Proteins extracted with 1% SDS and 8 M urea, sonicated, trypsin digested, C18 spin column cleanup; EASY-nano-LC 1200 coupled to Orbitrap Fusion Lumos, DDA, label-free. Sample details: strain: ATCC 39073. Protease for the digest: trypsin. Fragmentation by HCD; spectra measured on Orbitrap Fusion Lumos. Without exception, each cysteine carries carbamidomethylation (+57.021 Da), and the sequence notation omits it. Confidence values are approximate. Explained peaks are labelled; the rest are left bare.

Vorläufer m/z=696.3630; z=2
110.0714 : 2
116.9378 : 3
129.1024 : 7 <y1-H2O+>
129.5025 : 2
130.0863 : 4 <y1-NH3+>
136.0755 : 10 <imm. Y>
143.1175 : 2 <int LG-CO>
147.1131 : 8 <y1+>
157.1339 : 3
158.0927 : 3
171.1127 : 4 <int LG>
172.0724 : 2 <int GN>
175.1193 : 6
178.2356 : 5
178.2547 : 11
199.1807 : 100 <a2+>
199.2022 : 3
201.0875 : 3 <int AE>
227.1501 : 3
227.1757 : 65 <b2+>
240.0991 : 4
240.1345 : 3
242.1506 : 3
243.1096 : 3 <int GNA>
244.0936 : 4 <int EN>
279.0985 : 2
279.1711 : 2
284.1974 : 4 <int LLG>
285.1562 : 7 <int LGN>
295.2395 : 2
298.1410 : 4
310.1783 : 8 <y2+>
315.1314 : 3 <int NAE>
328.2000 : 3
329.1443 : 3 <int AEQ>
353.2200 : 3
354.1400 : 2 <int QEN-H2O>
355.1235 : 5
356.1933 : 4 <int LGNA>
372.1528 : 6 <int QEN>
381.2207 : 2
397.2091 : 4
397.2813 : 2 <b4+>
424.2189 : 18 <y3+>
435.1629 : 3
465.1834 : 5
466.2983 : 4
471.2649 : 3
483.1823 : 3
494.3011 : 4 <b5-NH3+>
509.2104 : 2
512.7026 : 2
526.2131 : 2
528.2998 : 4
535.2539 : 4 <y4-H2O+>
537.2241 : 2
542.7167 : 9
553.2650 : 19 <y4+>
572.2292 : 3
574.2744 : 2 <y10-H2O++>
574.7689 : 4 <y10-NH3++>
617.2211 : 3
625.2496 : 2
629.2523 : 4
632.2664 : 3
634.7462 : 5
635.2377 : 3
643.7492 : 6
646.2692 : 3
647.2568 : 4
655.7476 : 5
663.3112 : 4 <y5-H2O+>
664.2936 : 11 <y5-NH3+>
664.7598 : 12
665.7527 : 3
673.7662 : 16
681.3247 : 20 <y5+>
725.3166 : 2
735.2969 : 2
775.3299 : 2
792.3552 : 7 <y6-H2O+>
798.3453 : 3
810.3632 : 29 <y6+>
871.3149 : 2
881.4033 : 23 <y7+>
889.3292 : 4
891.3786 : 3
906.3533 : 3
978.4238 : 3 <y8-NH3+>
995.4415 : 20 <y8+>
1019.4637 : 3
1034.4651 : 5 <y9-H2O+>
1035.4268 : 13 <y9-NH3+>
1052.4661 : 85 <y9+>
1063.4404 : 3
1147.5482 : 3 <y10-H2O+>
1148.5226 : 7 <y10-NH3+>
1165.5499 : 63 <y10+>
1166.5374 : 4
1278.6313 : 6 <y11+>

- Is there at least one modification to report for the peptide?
  Nope.

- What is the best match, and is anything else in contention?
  {"LLLGNAEQENYK": "99%"}